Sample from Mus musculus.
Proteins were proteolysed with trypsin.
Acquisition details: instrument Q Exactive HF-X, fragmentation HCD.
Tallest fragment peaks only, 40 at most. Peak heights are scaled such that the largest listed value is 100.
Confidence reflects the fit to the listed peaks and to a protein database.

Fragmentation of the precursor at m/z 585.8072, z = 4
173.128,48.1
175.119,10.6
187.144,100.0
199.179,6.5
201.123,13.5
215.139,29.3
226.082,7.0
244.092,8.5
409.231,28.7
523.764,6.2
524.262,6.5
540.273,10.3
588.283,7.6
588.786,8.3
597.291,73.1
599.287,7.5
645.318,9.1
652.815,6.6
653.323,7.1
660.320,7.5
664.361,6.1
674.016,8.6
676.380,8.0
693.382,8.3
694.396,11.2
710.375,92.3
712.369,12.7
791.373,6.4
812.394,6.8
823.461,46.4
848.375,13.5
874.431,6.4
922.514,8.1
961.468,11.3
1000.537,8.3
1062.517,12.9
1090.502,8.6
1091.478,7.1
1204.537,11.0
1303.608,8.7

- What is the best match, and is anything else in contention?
  TIIDKSSEMGIENVILGMPHR
Certainty: 99%

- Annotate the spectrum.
  y1 175.119
a2 187.144
b2 215.139
internal EN-H2O 226.082
internal EN 244.092
y3 409.231
y4 540.273
y5 597.291
b12++ 652.815
y6 710.375
y7 823.461
b10 1062.517